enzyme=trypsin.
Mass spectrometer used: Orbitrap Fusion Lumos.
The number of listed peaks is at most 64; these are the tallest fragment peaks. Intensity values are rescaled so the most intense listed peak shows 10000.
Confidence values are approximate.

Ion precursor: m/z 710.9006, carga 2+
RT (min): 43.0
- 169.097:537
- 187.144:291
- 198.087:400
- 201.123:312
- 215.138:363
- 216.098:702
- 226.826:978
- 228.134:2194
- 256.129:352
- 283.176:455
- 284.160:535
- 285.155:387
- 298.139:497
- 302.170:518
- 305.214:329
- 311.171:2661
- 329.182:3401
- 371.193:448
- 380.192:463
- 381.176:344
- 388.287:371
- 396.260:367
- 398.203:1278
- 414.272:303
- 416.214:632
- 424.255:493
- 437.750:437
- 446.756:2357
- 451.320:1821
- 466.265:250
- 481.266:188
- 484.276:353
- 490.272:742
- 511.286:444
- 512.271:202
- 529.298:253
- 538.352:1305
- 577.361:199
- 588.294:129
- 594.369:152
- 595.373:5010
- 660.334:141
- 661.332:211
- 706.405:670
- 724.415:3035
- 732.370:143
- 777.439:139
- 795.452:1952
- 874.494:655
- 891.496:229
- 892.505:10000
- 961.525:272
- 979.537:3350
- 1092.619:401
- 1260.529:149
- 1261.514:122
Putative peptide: LNTLSPAEGSK(tmtpro)
Estimated confidence: 99%
Runners-up: n/a
Modified residues: a TMTpro tag on K11
Formula: C55[13C]7H106N14[15N]2O21
Share of listed intensity explained: 87%
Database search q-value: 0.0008
Order taken from the database: L1-N2
Ions assigned:
- 892.505: y6
- 595.373: y3
- 329.182: b3
- 979.537: y7
- 724.415: y4
- 311.171: b3-H2O
- 446.756: y6++
- 228.134: b2
- 795.452: y5
- 451.320: y1
- 538.352: y2
- 490.272: y7++
- 216.098: int NT
- 706.405: y4-H2O
- 874.494: y6-H2O
- 416.214: int NTLS
- 169.097: int PA
- 284.160: int TLS-H2O
- 302.170: int TLS
- 298.139: int PAE
- 424.255: b4-H2O
- 511.286: b5-H2O
- 437.750: y6-H2O++
- 1092.619: y8
- 198.087: int NT-H2O
- 215.138: int TL
- 256.129: int SPA
- 305.214: tag ion
- 201.123: int LS
- 187.144: int TL-CO
- 961.525: y7-H2O
- 529.298: b5
- 512.271: b5-NH3
- 577.361: y3-H2O
- 481.266: y7-H2O++
- 777.439: y5-H2O